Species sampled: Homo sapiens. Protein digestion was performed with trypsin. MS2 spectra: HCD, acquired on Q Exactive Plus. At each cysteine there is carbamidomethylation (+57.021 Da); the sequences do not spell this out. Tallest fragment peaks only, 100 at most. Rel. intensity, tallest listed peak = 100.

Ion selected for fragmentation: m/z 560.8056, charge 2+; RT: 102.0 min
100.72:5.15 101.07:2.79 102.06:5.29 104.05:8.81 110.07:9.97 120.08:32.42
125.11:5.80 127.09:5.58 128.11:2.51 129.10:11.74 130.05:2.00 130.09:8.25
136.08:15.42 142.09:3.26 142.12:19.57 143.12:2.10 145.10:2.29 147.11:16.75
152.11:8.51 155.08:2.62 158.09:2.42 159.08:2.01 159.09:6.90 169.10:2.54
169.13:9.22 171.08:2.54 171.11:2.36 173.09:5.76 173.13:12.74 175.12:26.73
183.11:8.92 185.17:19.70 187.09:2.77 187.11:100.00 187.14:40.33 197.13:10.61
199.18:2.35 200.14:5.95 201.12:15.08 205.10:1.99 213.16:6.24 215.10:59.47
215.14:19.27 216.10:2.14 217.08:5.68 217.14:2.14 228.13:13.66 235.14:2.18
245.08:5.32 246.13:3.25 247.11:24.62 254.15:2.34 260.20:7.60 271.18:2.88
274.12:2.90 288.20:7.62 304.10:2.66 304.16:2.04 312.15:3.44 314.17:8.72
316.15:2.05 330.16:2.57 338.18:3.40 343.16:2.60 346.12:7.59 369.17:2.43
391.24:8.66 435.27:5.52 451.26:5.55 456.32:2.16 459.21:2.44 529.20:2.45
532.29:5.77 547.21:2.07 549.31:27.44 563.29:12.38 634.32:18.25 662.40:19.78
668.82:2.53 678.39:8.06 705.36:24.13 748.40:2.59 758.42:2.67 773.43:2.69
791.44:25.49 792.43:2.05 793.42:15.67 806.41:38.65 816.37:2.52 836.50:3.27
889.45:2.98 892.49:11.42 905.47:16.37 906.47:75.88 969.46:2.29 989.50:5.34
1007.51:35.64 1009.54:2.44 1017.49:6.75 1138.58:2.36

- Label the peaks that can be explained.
  175.12 (y_1); 288.20 (y_2); 435.27 (y_3); 549.31 (y_4); 662.40 (y_5); 791.44 (y_6); 906.47 (y_7); 1007.51 (y_8); 215.14 (b_2); 330.16 (b_3); 459.21 (b_4); 158.09 (y_1-NH3); 271.18 (y_2-NH3); 532.29 (y_4-NH3); 773.43 (y_6-H2O); 889.45 (y_7-NH3); 989.50 (y_8-H2O); 197.13 (b_2-H2O); 312.15 (b_3-H2O); 816.37 (b_7-NH3); 187.14 (a_2); 346.12 (TDE internal); 102.06 (imm E); 120.08 (imm F)

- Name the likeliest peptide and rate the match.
  LTDEINFLR
Certainty: firm, 99%

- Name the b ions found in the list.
  b2, b3 and b4.

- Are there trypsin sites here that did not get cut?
  No site was missed.